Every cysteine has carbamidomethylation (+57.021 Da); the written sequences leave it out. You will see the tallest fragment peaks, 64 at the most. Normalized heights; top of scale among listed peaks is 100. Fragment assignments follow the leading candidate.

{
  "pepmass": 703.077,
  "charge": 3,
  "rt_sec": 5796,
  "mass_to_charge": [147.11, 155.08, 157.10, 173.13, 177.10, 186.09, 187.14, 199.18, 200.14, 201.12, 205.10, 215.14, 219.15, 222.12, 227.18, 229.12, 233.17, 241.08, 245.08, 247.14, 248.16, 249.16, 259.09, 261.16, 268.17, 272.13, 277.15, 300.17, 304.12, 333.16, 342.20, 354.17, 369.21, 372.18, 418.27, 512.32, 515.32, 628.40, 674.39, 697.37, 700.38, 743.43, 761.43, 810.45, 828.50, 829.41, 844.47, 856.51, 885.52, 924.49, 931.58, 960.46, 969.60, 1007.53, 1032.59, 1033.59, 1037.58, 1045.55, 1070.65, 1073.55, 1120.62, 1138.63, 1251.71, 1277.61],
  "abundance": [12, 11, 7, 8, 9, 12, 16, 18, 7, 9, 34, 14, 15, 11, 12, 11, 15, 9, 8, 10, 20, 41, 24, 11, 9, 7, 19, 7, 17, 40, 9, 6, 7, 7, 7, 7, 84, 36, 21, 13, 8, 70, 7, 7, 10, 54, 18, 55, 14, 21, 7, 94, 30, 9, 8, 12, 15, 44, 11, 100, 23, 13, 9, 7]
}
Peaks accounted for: 147.11 -> y_1 +K; 248.16 -> y_2 +T; 418.27 -> y_4 +GI; 515.32 -> y_5 +P; 628.40 -> y_6 +L; 743.43 -> y_7 +D; 856.51 -> y_8 +I; 969.60 -> y_9 +L; 1070.65 -> y_10 +T; 277.15 -> b_2 +IY; 697.37 -> b_6; 810.45 -> b_7 +L; 924.49 -> b_8 +N; 1037.58 -> b_9 +L; 1138.63 -> b_10 +T; 1251.71 -> b_11 +L; 201.12 -> y_4-NH3 2+; 1120.62 -> b_10-H2O; 674.39 -> b_12-NH3 2+; 249.16 -> a_2; 155.08 -> internal PG; 187.14 -> internal LT-CO; 199.18 -> internal LI-CO; 215.14 -> internal LT; 227.18 -> internal LI; 229.12 -> internal ID; 268.17 -> internal LPG; 342.20 -> internal LID; 369.21 -> internal PGIT
First choice: IYSPHVLNLTLIDLPGITK, confident
Modified residues: none; Chemical formula: C99H163N23O27; Monoisotopic mass: 2106.2089 Da; Intensity explained: 48%; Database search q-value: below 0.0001; Species: Bos taurus; Measured neutral mass: 2106.209 Da; Residues whose order the peaks leave open: I1-Y2, S3-V6, G16-I17

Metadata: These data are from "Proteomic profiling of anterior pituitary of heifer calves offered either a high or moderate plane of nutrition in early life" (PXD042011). The sample under study is from Bos taurus. Conditions of this sample: material: anterior pituitary; time: 21 weeks of age. Digestion protease: trypsin. How were the spectra acquired? On Q Exactive HF, using HCD.